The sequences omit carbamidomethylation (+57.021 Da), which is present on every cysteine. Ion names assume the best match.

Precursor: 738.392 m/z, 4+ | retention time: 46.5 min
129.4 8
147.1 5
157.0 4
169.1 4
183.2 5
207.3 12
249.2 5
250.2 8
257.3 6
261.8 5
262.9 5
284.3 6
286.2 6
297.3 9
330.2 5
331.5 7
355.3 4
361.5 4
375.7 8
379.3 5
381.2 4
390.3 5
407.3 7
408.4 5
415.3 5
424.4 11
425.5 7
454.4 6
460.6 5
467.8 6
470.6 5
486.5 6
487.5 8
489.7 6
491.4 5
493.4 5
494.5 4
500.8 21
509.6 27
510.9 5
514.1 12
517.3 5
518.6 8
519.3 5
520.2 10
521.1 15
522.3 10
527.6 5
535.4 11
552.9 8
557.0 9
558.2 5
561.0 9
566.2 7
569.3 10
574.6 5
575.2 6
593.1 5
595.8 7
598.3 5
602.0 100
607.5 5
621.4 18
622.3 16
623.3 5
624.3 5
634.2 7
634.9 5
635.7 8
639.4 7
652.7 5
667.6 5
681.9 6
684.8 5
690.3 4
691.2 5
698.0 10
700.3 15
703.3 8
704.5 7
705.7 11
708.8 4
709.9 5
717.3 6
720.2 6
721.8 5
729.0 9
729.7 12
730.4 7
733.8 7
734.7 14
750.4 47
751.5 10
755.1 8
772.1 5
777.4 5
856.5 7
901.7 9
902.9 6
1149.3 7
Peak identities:
y1 +K: 147.1
y4 +PYQ: 535.4
y5 +S: 622.3
y7 +PH: 856.5
y15(3+): 569.3
y16(3+) +P: 602.0
y20(3+): 734.7
b7: 621.4
b8 +E: 750.4
b8(2+): 375.7
b9(2+) +P: 424.4
b5-18: 407.3
y5 13C: 623.3
b8 13C: 751.5
Proposed peptide: KPGAAPVEPSTLPPVSQSLHTPHSPYQK (confidence 99%)
Modified residues: none | Explained intensity: 31% | Cleavages seen: 9 of 27 | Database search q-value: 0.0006 | From protein: Isoform 2 of C-terminal-binding protein 2 (Ctbp2, P56546-2) | Residues: 516-543 | Protein's organism: Mus musculus | Neutral mass: 2949.539 Da

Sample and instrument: Organisms in this study: Homo sapiens and Mus musculus. Recorded for this sample: genotype: Abca4-/-Rdh8-/- double knockout; material: retina. The peptides result from digestion with trypsin. The mass spectrometer used was Orbitrap Fusion Lumos, with HCD as the fragmentation method. Fragment m/z values are accurate only to about 0.5.